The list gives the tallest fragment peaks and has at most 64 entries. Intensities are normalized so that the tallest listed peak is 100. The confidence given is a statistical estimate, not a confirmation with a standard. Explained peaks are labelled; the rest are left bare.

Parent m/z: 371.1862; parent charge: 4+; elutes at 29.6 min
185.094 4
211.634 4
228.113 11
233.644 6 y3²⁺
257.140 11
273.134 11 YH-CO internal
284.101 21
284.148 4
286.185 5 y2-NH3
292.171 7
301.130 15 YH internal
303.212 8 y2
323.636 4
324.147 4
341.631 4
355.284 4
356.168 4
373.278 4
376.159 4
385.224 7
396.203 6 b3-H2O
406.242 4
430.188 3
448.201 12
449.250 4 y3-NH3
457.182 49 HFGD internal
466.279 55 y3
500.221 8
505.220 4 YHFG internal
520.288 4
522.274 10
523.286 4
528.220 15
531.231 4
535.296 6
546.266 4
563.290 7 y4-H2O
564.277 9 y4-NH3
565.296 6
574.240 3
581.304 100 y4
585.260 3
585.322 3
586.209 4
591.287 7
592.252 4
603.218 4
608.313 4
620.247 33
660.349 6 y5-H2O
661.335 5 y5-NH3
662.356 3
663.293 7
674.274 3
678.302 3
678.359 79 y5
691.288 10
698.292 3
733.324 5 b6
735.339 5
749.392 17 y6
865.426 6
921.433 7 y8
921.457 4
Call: LYHFGDAPDYKR
Confidence in the match: 0.99
Calculated monoisotopic mass: 1480.7099 Da
Error: +3.9 ppm
Explained intensity: 58%
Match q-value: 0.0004
Protein: glutathione transferase (XAT740_LOCUS49248, A0A816BSQ1)

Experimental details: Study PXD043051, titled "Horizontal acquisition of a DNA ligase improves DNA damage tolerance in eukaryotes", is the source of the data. The sample material stems from Adineta vaga. Sample conditions: material: whole animal soluble protein extract. Protease: trypsin. The peptides were measured on timsTOF Pro.